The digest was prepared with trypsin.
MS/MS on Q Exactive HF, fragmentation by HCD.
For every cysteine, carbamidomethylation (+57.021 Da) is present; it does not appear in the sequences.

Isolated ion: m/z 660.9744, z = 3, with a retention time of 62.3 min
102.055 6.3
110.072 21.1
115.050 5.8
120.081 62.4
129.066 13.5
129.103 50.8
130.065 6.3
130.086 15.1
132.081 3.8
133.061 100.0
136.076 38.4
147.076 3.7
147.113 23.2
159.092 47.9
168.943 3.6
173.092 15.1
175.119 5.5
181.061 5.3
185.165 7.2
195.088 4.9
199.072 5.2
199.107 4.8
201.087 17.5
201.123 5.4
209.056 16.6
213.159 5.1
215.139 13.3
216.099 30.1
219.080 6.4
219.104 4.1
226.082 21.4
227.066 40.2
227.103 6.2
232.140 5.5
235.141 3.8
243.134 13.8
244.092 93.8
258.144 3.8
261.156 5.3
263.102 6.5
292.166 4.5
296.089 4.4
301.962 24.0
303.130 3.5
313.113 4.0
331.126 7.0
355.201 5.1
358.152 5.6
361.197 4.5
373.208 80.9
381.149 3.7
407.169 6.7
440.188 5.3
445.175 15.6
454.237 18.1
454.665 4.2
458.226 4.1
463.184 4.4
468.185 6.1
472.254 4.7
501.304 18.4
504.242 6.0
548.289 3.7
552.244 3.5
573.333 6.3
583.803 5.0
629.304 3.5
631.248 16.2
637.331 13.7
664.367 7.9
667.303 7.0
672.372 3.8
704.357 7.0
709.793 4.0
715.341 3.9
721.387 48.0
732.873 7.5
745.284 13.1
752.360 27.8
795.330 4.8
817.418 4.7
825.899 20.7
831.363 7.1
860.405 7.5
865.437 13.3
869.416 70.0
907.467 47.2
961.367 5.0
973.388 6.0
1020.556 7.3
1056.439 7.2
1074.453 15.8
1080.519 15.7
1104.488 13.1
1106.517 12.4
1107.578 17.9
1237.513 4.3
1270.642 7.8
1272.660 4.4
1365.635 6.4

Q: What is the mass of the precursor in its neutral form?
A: Neutral mass: 1979.901 Da; formula: (m/z − 1.00728) × 3.

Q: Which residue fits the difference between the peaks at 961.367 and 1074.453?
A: Between the peaks lies a gap of 113.086, matching leucine or isoleucine (L/I), for which the residue mass is 113.084.

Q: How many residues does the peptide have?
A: 17 amino acid residues.

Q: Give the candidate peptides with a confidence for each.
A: DQSGEGHYSIWGYKPEK
Confidence: 99%

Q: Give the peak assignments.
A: 102.055 -> imm E, 110.072 -> imm H, 129.103 -> y1-18, 130.086 -> y1-17, 136.076 -> imm Y, 147.113 -> y1, 159.092 -> imm W, 195.088 -> int GH, 199.107 -> int PE-28, 201.123 -> int SI, 216.099 -> a2, 226.082 -> b2-18, 227.066 -> b2-17, 227.103 -> int PE, 244.092 -> b2, 258.144 -> y2-18, 292.166 -> int YK, 303.130 -> a3, 313.113 -> b3-18, 331.126 -> b3, 355.201 -> y3-18, 358.152 -> int GHY, 361.197 -> y6^2+, 373.208 -> y3, 381.149 -> int GEGH, 407.169 -> int WGY, 454.237 -> y7^2+, 501.304 -> y4, 664.367 -> y5, 704.357 -> y11^2+, 721.387 -> y6, 732.873 -> y12^2+, 825.899 -> y14^2+, 860.405 -> y15-18^2+, 869.416 -> y15^2+, 907.467 -> y7, 961.367 -> b9, 1020.556 -> y8, 1056.439 -> b10-18, 1074.453 -> b10, 1107.578 -> y9, 1270.642 -> y10

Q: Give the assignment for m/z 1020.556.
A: m/z: 1020.556 | Ion: y8 | Description: the last 8 residues (IWGYKPEK), charge 1+

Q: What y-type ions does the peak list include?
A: y1, y3, y4, y5, y6, y7, y8, y9, y10, y11, y12, y14 and y15.